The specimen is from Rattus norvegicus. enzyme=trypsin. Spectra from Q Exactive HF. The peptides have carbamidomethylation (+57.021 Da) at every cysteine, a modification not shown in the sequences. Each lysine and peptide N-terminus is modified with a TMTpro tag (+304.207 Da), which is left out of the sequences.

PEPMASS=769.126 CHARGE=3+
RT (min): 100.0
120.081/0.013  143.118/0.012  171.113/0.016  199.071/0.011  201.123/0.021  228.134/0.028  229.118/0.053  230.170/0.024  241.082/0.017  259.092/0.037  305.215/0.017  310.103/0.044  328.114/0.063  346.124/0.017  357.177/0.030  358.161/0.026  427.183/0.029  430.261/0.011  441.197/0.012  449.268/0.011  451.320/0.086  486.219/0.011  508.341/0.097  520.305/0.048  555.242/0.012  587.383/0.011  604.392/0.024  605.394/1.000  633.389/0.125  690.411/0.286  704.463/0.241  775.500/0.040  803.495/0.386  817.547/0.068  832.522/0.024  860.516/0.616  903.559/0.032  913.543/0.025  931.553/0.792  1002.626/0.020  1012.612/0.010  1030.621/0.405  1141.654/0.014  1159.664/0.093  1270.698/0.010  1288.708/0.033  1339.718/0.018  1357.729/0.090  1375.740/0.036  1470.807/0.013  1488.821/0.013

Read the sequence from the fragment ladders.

The precursor ion at m/z 769.126 carries charge 3+, so its neutral mass is 2304.356 Da.

Series: y; read from: C-terminus; start: water plus a proton (19.018):
y1 451.320: +432.302 = K(+304.21)
y2 508.341: +57.021 = G
y3 605.394: +97.053 = P
y4 704.463: +99.069 = V
y5 817.547: +113.084 = L/I
Step from the last y ion to MH+: 1487.82 = residues not identified by this step

b-ion ladder, read starting at the N-terminus, from a single proton (1.007):
b2 449.268: +448.261 = possibly G + S, after taking off the terminal +304.21 (order not shown)
b3 520.305: +71.037 = A
b4 633.389: +113.084 = L/I
b5 690.411: +57.022 = G
b6 803.495: +113.084 = L/I
b7 860.516: +57.021 = G
b8 931.553: +71.037 = A
b9 1030.621: +99.068 = V
b10 1159.664: +129.043 = E
b11 1288.708: +129.044 = E
b12 1375.740: +87.032 = S
b13 1488.821: +113.081 = L/I

Reading, N- to C-terminus: [448.261 Da]ALGLGAVEESLLVPGK (unresolved stretches are given as masses). Each L may be isoleucine.

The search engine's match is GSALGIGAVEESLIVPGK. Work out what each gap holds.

[TMTpro]-GS accounts for the 448.261 gap (calc. 448.261).
Peptide mass: 2304.355 Da (calculated).

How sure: near certain, 99%
Identified fragments: 605.394 [y3], 931.553 [b8], 860.516 [b7], 1030.621 [b9], 803.495 [b6], 690.411 [b5], 704.463 [y4], 633.389 [b4], 508.341 [y2], 1159.664 [b10], 1357.729 [b12-H2O], 451.320 [y1], 817.547 [y5], 328.114 [int(EES-H2O)], 229.118 [int(VE)], 520.305 [b3], 775.500 [a6], 259.092 [int(EE)], 1375.740 [b12], 1288.708 [b11], 903.559 [a8], 357.177 [int(GAVE)], 228.134 [int(GIG)], 358.161 [int(VEE)], 913.543 [b8-H2O], 832.522 [a7], 201.123 [int(SL)], 1002.626 [a9], 241.082 [int(EE-H2O)], 305.215 [cleaved tag], 346.124 [int(EES)], 171.113 [int(LG)], 1141.654 [b10-H2O], 1488.821 [b13], 1470.807 [b13-H2O], 143.118 [int(LG-CO)], 449.268 [b2], 587.383 [y3-H2O], 1270.698 [b11-H2O], 1012.612 [b9-H2O]